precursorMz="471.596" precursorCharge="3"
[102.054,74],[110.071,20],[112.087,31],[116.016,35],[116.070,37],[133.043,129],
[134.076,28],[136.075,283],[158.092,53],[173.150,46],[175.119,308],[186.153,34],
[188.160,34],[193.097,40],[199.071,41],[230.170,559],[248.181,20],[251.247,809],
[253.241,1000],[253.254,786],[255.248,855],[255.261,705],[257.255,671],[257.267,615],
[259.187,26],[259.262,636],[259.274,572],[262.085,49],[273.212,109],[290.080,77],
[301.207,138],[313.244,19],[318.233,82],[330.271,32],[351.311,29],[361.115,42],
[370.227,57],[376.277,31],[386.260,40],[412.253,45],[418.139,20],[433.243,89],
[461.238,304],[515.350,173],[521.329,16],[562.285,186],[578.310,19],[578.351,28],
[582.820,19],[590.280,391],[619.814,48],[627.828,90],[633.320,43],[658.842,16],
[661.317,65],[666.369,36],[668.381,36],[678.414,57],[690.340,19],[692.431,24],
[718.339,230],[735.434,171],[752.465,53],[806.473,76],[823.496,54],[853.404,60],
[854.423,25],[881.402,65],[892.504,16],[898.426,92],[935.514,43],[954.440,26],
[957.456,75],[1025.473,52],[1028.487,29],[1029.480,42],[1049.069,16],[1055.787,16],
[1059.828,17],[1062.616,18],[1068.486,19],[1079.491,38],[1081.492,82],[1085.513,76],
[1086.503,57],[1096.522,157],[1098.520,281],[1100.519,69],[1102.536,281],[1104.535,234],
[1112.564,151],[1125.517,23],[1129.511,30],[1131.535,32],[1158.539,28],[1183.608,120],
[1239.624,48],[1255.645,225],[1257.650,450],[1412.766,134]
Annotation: 102.05 is E immonium, 112.09 is R-NH3 immonium, 133.04 is C(cam) immonium, 136.08 is Y immonium, 158.09 is y1-NH3, 175.12 is y1, 230.17 is cleaved tag, 273.21 is a1, 301.21 is b1, 361.12 is int(C[+57.0215]EA), 412.25 is y5(2+), 418.14 is int(C[+57.0215]EAG), 433.24 is a2, 461.24 is b2, 515.35 is y2-NH3, 562.29 is a3, 578.35 is int(GYK[+229.1629]), 590.28 is b3, 633.32 is a4, 661.32 is b4, 678.41 is y3-NH3, 690.34 is a5, 718.34 is b5, 735.43 is y4-NH3, 752.47 is y4, 806.47 is y5-NH3, 823.50 is y5, 853.40 is a6, 881.40 is b6, 935.51 is y6-NH3, 1112.56 is y7, 1412.77 is precursor
What it could be:
- [+229.1629]-AC[+57.0215]EAGYK[+229.1629]R: 0.99
Calculated monoisotopic mass: 1411.7648 Da; Explained intensity: 29%; Source protein: Uncharacterized protein (MGAL_10B058600, A0A8B6F3H4); Protein positions: 978-985; Residues whose order the peaks leave open: none

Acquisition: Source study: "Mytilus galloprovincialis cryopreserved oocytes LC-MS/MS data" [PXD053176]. Source organism: Mytilus galloprovincialis. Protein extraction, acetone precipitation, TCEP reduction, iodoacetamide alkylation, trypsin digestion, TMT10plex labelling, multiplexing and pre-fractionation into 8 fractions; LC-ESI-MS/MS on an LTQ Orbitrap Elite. The sample: material: oocytes; multiplexed conditions: seawater control, DMSO 1.5 M, ethylene glycol 1.5 M, each cryoprotectant with flash freezing or monitored slow freezing; fraction: 4. Enzymatic digestion was performed using trypsin. Source instrument: LTQ Orbitrap Elite.